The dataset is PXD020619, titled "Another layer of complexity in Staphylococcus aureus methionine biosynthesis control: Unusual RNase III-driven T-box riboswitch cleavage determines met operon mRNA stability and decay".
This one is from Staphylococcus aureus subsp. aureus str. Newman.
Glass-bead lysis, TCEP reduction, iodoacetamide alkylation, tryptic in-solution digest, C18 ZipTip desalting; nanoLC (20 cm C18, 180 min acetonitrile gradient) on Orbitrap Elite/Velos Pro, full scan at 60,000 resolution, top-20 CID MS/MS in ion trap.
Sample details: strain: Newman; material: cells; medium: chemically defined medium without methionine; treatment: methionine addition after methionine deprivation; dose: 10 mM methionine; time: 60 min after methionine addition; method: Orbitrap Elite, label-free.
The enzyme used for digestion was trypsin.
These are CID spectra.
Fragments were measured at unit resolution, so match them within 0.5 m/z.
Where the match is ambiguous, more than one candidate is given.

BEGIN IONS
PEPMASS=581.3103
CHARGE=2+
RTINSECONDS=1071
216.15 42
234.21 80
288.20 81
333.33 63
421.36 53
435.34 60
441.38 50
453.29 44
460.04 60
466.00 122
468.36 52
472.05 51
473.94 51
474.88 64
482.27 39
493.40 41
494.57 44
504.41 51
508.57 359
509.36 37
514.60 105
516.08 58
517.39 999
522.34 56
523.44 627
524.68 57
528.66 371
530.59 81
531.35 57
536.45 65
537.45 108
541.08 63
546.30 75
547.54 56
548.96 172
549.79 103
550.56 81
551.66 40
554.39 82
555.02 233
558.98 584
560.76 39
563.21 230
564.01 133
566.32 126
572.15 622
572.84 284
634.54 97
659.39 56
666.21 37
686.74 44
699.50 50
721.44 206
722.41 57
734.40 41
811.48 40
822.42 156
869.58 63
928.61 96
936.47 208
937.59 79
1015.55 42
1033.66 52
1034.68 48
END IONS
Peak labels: 517.39: y10^2+, 572.15: precursor-H2O^2+, 508.57: y10-H2O^2+, 936.47: y9, 721.44: y7, 822.42: y8, 634.54: y6, 928.61: b9, 234.21: y2, 937.59: y9 M+1, 333.33: y3, 722.41: y7 M+1, 1033.66: y10, 699.50: b7-NH3, 441.38: b4, 216.15: y2-H2O, 811.48: b8-H2O
Leading candidate: (cam)-APNTSSTIVSK [0.80]